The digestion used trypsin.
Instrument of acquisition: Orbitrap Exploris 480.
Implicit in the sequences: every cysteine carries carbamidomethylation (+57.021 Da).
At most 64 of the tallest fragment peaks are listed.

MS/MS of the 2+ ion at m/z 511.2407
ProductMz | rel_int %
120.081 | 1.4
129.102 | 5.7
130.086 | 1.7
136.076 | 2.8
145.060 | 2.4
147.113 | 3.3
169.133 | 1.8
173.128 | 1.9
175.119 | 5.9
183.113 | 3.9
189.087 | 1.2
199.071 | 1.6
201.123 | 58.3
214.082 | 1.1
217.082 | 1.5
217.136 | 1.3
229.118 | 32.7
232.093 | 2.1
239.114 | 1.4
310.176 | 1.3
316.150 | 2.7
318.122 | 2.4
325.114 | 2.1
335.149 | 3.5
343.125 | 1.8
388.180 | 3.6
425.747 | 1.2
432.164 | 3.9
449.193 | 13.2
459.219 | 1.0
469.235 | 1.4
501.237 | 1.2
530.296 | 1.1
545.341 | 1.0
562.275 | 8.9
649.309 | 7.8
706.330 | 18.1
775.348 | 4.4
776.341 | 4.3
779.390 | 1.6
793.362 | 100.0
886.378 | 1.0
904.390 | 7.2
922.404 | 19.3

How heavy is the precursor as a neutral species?
The calculation (m/z − 1.00728) × 2 returns 1020.467 Da.

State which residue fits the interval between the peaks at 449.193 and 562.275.
Taking the difference yields 113.082, in agreement with leucine or isoleucine (L/I), residue mass 113.084.

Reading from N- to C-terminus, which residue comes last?
R, that is, arginine.

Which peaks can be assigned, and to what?
* 145.060 = int. SG
* 175.119 = y1
* 189.087 = int. ES-CO
* 199.071 = int. ES-H2O
* 201.123 = a2
* 214.082 = int. SGS-H2O
* 217.082 = int. ES
* 229.118 = b2
* 232.093 = int. SGS
* 316.150 = b3
* 318.122 = y2-NH3
* 335.149 = y2
* 388.180 = y7-H2O++
* 432.164 = y3-NH3
* 449.193 = y3
* 562.275 = y4
* 649.309 = y5
* 706.330 = y6
* 775.348 = y7-H2O
* 776.341 = y7-NH3
* 793.362 = y7
* 904.390 = y8-H2O
* 922.404 = y8

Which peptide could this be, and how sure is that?
- VESGSLNCR | almost certain